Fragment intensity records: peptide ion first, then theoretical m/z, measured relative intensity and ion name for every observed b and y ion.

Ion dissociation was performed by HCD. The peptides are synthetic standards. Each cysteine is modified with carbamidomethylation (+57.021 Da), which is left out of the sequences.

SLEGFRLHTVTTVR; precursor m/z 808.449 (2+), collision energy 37
175.119,100 y1
201.123,50 b2
330.166,9 b3
470.754,22 b8^2
476.283,8 y4
521.277,20 b9^2
621.336,11 b11^2
643.870,39 y11^2
676.399,21 y6
690.357,13 b6
813.458,42 y7
926.542,33 y8
940.500,13 b8

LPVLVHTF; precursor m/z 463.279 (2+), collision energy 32
166.086,30 y1
211.144,30 b2
267.134,36 y2
310.213,31 b3
404.193,87 y3
406.737,100 y7^2
503.261,21 y4
522.365,6 b5
616.345,72 y5
715.414,68 y6
812.466,27 y7

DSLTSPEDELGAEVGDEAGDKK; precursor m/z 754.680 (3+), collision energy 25
147.113,6 y1
203.066,11 b2
275.208,5 y2
316.150,9 b3
417.198,17 b4
504.230,3 b5
518.293,4 y5
766.857,6 y15^2
819.384,10 y8
831.379,4 y16^2
879.905,100 y17^2
918.453,4 y9
923.421,85 y18^2
973.945,81 y19^2
1030.487,12 y20^2
1047.495,5 y10
1175.554,7 y12

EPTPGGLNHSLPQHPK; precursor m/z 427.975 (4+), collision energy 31
147.113,11 y1
227.103,3 b2
244.166,78 y2
303.672,25 y5^2
315.175,4 y8^3
360.214,3 y6^2
381.224,21 y3
409.891,3 y11^3
428.898,3 y12^3
461.249,41 y13^3
472.259,10 y8^2
509.283,6 y4
529.281,8 y9^2
585.823,5 y10^2
606.336,100 y5
614.333,10 y11^2
642.844,42 y12^2
691.370,8 y13^2
719.420,18 y6
806.452,24 y7
943.511,3 y8